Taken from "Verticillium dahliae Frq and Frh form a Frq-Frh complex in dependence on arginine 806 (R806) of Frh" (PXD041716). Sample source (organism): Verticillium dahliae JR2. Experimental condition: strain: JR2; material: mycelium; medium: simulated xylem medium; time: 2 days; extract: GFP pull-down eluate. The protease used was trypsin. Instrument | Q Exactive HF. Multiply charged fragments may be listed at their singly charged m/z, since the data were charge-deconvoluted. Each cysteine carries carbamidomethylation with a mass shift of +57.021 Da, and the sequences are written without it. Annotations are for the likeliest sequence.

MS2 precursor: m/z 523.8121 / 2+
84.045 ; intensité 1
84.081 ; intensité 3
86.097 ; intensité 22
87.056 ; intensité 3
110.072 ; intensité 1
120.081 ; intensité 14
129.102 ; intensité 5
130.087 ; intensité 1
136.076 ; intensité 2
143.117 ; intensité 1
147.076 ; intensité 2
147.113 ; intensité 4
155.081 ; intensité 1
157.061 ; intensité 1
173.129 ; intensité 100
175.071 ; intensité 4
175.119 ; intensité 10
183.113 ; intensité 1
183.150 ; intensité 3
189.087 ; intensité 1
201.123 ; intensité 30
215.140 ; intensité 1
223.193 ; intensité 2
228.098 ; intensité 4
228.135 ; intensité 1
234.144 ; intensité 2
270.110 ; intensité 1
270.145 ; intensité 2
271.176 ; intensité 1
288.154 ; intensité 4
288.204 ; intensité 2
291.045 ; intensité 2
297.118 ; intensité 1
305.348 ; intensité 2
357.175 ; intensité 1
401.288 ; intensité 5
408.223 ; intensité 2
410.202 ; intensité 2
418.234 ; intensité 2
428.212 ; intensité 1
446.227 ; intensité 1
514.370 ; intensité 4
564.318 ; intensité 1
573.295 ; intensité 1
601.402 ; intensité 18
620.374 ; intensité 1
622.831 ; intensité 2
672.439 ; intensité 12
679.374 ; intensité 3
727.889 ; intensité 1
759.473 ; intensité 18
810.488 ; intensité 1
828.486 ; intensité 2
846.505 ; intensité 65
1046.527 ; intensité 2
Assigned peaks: 175.12 [y1 +R] | 288.20 [y2 +L] | 401.29 [y3 +I] | 514.37 [y4 +I] | 601.40 [y5 +S] | 672.44 [y6 +A] | 759.47 [y7 +S] | 846.51 [y8 +S] | 201.12 [b2 +SL] | 288.15 [b3 +S] | 446.23 [b5 +SA] | 271.18 [y2-NH3] | 828.49 [y8-H2O] | 183.11 [b2-H2O] | 270.15 [b3-H2O] | 357.18 [b4-H2O] | 428.21 [b5-H2O] | 173.13 [a2] | 147.08 [internal-SS-CO] | 157.06 [internal-SS-H2O] | 175.07 [internal-SS] | 86.10 [imm L/I]
Matches: {"SLSSASIILR": "99%"}
Elemental formula: C45H83N13O15
Monoisotopic mass: 1045.6132 Da
Explained intensity: 80%
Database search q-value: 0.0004
Observed mass: 1045.610 Da